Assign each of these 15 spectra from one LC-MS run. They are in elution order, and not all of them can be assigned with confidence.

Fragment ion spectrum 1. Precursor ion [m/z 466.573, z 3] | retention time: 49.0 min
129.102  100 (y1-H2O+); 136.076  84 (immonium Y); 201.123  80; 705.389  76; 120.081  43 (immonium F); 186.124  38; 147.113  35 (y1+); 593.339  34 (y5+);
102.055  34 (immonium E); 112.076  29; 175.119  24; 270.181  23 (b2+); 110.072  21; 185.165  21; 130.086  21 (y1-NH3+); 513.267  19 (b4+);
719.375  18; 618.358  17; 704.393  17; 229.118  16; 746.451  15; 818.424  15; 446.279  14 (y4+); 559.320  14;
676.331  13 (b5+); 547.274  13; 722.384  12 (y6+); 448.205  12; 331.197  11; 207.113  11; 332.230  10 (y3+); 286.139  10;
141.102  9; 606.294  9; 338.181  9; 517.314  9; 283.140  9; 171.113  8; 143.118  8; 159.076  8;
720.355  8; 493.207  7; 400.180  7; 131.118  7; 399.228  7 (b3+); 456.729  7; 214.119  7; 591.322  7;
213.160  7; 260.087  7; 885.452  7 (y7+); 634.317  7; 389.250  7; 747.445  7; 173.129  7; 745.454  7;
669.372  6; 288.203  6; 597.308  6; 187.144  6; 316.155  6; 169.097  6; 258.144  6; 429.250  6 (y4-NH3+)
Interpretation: [+27.9949]-IKENYEFNGKK 90%
Organism: Mus musculus

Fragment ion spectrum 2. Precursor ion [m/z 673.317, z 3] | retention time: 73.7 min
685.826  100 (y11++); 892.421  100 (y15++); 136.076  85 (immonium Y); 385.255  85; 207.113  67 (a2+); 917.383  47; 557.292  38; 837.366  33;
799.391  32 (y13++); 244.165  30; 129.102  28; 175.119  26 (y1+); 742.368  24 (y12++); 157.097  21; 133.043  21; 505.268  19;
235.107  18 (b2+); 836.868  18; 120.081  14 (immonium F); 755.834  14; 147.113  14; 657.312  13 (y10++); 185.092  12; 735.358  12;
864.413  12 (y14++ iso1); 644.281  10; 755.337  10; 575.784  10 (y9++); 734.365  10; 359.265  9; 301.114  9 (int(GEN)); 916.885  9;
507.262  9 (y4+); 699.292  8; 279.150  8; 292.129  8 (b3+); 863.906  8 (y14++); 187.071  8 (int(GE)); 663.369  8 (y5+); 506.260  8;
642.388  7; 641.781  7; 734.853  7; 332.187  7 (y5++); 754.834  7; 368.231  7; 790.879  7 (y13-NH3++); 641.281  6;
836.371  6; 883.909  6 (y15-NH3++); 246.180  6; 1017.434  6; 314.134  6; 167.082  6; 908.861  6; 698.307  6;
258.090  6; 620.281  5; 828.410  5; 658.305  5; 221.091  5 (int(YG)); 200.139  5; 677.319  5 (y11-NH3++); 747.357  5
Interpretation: AYGENIGYSEK[+27.9949]DRFQGR 65% or AYGENIGYS[+27.9949]EKDRFQGR 20%
Organism: Mus musculus

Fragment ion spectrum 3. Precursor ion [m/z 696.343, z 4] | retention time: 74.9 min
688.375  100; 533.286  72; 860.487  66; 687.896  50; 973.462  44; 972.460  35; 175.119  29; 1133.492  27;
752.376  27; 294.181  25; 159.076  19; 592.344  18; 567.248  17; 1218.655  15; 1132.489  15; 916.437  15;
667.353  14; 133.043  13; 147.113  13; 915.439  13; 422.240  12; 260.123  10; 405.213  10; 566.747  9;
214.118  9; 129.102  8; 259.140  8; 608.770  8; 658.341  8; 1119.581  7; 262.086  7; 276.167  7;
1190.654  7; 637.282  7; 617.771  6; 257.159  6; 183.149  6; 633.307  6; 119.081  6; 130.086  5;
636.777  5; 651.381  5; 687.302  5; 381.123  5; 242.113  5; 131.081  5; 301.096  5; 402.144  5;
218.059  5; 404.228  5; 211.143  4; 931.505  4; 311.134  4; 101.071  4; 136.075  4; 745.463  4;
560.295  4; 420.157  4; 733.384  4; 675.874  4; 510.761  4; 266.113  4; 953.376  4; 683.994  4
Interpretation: unidentified

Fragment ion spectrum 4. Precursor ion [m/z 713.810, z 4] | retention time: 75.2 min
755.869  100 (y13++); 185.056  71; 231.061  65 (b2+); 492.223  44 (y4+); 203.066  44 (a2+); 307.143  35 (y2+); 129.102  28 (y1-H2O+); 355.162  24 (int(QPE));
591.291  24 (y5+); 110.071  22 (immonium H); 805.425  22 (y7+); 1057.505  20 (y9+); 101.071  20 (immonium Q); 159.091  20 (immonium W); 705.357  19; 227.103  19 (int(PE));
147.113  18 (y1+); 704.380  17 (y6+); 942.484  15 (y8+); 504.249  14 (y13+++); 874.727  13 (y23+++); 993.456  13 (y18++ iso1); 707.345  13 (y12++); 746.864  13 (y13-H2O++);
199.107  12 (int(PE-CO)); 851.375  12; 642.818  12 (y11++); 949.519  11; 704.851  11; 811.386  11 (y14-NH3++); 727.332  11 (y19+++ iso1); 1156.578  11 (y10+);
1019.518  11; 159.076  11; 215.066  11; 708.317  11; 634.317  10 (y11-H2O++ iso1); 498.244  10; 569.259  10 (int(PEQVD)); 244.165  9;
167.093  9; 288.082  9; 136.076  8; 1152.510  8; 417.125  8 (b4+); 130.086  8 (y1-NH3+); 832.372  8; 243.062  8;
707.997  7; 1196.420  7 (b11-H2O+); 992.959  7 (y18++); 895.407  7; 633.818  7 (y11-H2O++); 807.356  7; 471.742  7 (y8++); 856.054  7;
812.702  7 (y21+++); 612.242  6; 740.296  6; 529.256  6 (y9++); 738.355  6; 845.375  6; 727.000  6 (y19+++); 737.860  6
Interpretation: DDADWAH[+57.0215]GDSSQPEQVDHTLVGQC[+57.0215]K 60% or DDADWAHGD[+57.0215]SSQPEQVDHTLVGQC[+57.0215]K 5%

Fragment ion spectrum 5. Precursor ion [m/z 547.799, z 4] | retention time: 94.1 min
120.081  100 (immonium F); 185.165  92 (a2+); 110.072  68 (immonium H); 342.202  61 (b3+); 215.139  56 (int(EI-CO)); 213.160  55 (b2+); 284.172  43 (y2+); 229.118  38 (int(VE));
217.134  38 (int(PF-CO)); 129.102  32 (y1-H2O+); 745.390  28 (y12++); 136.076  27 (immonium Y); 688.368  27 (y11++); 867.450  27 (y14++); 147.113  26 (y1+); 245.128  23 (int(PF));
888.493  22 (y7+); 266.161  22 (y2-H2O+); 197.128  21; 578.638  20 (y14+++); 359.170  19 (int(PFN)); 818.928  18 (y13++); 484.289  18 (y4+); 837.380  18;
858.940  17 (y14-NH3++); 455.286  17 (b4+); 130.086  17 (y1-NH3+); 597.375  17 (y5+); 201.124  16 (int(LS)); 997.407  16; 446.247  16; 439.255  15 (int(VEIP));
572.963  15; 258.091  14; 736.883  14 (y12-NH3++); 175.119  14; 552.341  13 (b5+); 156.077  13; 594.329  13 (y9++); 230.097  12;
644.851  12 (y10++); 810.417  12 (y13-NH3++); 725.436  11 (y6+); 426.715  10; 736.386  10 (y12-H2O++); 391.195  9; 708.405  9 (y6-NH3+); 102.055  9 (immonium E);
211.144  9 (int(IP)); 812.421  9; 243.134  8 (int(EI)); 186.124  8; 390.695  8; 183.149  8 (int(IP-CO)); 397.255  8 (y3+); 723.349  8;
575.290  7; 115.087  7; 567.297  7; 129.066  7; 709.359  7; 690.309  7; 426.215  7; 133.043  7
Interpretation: IVEIPFNSTNK[+57.0215]YQLSIHK 75%

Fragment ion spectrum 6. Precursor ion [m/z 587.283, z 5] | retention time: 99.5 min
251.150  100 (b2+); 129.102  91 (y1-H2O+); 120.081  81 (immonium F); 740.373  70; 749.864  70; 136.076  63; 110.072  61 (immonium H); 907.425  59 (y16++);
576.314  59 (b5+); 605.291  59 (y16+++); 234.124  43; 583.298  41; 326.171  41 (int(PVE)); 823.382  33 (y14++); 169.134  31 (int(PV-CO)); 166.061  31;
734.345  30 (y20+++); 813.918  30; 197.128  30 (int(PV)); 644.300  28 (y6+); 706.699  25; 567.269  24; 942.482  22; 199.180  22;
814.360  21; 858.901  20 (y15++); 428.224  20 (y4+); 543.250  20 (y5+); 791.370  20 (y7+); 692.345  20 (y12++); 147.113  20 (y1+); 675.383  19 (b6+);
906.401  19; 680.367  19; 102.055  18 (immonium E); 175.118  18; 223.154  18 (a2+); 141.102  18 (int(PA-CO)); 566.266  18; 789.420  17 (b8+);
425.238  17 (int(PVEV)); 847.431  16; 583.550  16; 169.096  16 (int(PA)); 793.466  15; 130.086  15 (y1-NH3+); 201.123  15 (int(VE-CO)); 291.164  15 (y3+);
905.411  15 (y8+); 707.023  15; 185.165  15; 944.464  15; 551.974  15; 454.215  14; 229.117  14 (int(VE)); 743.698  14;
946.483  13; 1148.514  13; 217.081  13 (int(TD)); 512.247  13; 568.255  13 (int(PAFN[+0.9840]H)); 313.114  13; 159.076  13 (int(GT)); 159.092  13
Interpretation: LHPVEVGGTDNPAFN[+0.9840]HVELNFTDHSGK 45% or LHPVEVGGTDNPAFNHVELN[+0.9840]FTDHSGK 45%
Organism: Mus musculus

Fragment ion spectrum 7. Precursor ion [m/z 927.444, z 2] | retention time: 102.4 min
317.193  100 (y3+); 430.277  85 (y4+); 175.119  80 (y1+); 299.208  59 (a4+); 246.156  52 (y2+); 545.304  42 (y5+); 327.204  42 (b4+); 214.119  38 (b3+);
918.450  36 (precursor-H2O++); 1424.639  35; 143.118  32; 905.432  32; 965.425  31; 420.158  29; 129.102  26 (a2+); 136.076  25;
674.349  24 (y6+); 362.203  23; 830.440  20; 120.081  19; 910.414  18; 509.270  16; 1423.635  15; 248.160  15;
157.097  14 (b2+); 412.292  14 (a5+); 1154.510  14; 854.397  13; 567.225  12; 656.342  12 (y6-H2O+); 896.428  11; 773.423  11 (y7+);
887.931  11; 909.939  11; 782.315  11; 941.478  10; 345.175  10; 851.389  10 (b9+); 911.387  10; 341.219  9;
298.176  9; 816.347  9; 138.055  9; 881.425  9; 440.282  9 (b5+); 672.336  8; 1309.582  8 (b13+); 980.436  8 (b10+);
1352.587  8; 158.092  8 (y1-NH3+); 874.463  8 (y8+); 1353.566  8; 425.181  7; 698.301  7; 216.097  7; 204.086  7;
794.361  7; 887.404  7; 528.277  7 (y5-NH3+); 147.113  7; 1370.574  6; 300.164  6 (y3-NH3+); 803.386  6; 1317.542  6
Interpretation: GVGIISEGNETVEDIAAR, carrying an aluminium ion in place of three protons (+23.958 Da) at an undetermined site 90%

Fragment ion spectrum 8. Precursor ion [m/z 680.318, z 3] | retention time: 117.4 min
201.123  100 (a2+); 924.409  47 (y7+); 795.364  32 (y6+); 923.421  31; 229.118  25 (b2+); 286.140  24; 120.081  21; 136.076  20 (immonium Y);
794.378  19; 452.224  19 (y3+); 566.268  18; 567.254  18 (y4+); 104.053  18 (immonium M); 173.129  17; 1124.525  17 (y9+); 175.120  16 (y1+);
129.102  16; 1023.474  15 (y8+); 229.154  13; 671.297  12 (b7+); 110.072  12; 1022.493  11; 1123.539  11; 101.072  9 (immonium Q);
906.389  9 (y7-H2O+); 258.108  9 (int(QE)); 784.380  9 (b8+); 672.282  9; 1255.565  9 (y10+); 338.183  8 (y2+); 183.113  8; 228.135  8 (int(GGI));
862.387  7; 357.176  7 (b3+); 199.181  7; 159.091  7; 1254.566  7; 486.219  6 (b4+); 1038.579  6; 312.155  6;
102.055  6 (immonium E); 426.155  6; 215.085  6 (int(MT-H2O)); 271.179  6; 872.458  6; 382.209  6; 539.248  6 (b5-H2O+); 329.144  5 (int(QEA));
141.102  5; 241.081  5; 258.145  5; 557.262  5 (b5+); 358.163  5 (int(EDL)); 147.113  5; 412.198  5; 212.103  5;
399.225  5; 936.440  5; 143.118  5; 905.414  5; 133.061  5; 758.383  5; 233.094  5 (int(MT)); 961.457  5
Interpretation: DIQEAGGIMTVEDLN[+0.9840]NYR 85%
Organism: Mus musculus

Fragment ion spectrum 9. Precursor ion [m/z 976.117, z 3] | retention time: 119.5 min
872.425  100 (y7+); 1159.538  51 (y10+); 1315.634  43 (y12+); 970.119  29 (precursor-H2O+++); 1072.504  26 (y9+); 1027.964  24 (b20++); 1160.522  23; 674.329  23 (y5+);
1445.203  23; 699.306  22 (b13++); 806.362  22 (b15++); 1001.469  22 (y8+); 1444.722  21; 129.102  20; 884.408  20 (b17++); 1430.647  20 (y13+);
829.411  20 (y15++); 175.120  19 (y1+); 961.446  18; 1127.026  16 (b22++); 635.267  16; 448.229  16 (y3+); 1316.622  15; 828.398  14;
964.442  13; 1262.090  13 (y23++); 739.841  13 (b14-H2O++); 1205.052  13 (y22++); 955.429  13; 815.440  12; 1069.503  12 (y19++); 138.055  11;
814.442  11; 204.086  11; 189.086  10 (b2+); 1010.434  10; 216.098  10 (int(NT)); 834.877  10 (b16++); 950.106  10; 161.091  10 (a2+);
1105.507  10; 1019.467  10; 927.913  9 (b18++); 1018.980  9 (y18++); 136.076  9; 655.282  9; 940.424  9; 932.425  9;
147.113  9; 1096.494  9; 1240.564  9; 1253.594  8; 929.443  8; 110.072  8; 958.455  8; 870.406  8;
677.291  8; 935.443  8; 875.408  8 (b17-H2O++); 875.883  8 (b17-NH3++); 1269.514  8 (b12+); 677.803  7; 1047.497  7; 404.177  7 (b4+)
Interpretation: TSNTNGVDTILDKVDGVSAEPTPESWR with a calcium ion in place of two protons (+37.947 Da) (unlocalised) 90%
Organism: Mus musculus

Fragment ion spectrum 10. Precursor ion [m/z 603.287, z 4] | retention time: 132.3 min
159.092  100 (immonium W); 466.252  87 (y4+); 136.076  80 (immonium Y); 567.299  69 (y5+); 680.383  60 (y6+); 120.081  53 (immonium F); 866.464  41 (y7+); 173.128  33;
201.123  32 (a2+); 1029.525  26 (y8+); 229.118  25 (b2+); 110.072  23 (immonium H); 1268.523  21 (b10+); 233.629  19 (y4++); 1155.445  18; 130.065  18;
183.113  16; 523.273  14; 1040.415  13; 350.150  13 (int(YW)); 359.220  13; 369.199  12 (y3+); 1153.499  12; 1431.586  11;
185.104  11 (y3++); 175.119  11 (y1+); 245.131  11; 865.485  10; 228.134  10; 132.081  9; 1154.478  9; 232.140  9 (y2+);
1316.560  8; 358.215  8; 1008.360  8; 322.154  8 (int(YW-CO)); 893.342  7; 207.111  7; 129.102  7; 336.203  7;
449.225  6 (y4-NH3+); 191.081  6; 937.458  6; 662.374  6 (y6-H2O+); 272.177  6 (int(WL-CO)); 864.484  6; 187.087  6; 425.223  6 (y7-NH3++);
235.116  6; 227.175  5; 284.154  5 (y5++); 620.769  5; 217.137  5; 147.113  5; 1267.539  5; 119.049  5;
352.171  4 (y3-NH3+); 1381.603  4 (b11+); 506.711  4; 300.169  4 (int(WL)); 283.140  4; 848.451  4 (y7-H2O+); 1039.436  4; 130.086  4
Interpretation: IDSFQYHN[+0.9840]DFIYWLTPHGR 65% or IDSFQ[+0.9840]YHNDFIYWLTPHGR 30%
Organism: Mus musculus

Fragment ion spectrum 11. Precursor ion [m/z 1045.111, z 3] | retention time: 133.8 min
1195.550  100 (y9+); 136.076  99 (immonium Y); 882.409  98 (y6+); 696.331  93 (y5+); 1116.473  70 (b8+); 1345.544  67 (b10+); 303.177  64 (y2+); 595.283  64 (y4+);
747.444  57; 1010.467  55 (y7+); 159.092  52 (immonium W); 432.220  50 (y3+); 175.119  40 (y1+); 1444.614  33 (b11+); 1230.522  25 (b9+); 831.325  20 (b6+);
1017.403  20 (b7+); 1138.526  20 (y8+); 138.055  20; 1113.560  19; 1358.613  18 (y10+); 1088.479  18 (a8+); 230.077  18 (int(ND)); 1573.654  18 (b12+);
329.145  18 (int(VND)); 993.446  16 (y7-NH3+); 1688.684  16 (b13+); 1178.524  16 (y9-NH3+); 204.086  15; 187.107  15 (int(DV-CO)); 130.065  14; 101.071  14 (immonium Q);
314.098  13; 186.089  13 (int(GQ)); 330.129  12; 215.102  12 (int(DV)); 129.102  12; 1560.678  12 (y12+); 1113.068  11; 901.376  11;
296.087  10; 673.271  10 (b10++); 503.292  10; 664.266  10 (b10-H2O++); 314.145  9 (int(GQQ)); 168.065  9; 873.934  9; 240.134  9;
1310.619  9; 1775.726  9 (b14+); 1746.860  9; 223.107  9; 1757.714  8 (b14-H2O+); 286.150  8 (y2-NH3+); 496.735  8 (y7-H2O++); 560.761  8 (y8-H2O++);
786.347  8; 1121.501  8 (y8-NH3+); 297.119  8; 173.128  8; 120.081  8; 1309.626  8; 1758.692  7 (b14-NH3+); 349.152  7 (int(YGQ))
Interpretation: [+27.9949]-ETWDDRWVNDVEDSYGQQWTYEQR 30% or ET[+27.9949]WDDRWVNDVEDSYGQQWTYEQR 10%

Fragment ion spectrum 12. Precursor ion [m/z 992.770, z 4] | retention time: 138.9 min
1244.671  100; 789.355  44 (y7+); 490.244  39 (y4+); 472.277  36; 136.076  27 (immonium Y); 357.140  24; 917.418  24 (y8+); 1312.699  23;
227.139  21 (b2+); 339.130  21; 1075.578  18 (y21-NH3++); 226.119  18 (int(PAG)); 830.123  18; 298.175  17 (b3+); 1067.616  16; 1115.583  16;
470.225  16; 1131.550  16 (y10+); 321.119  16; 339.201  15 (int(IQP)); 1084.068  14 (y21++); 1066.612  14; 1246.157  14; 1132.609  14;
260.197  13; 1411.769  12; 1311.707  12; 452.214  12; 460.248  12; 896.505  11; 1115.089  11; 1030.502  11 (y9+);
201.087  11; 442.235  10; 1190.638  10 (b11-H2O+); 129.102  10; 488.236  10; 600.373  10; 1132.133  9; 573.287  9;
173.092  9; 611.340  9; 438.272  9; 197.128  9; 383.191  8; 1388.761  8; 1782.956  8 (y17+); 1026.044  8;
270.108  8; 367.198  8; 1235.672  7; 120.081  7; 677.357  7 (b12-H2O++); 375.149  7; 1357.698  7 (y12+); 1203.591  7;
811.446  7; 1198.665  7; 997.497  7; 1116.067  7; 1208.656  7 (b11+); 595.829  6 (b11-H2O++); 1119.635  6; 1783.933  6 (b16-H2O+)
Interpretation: [+27.9949]-VVAPLKLDQESYETSIPVSTPAGSLLLTIQPSDPMSR 40%

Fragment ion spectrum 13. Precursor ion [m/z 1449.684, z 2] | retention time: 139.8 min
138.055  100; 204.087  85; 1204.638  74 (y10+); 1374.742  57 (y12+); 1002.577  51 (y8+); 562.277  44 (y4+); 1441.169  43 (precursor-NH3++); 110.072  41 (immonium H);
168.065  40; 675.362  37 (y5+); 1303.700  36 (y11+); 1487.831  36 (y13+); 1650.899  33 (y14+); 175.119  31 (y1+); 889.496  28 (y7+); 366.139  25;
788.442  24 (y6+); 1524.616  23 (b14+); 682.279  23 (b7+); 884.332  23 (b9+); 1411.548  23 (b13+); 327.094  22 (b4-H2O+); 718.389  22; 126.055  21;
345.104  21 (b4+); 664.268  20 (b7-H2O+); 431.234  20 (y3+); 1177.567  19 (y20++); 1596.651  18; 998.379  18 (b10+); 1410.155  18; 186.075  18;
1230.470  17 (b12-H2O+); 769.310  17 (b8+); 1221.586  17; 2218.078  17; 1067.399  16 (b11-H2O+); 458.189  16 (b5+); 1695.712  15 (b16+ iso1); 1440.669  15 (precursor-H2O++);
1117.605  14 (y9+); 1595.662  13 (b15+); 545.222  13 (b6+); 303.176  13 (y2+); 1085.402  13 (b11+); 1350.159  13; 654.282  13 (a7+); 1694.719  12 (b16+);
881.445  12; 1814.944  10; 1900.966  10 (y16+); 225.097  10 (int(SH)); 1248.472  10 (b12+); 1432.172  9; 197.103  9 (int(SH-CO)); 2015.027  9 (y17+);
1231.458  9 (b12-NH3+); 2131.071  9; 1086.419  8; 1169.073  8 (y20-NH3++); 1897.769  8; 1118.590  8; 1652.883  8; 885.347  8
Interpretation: [+27.9949]-GDSGLSHSDNSYYLAVSDLTLLMQQR 85%
Organism: Mus musculus

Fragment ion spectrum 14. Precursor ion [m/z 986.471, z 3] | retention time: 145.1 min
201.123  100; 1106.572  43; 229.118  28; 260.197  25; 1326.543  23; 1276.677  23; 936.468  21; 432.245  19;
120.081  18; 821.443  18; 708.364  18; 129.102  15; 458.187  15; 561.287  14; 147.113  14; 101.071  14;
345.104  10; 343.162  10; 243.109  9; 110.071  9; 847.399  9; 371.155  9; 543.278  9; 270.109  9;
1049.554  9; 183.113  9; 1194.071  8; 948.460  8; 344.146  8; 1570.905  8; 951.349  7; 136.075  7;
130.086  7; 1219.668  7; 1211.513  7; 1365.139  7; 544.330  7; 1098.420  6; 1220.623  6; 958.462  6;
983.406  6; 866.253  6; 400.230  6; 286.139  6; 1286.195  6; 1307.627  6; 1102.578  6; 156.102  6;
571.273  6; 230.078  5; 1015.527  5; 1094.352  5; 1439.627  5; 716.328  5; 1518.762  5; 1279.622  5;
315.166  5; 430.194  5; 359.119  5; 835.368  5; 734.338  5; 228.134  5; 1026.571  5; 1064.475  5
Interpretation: no peptide assigned

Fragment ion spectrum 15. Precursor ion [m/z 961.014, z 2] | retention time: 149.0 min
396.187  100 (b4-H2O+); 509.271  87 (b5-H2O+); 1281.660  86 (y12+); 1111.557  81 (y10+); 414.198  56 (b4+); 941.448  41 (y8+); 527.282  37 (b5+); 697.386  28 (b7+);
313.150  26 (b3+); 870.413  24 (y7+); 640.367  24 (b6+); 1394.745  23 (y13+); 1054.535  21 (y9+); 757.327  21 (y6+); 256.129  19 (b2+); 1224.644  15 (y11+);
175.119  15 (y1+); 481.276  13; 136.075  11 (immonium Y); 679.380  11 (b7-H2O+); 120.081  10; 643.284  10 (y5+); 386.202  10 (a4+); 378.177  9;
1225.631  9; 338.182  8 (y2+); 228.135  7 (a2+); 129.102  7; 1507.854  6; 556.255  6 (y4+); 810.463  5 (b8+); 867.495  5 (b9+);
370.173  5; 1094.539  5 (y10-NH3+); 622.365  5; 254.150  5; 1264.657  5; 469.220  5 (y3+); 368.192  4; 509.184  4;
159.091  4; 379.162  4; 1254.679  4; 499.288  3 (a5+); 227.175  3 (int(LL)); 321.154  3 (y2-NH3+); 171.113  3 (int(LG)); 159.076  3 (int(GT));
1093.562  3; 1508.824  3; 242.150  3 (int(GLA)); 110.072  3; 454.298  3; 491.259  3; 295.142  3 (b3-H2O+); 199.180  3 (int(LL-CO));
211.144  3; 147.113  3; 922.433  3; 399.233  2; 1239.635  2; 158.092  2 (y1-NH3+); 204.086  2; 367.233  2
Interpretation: [+27.9949]-NLGTLLGLGLALNSSMYR 90%
Organism: Mus musculus

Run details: Taxon: Mus musculus. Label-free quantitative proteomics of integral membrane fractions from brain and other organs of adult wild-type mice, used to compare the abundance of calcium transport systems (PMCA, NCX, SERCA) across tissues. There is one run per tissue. The sample: genotype: wild type; material: kidney; extract: integral membrane fraction (carbonate-extracted); time: adult. Digest: trypsin.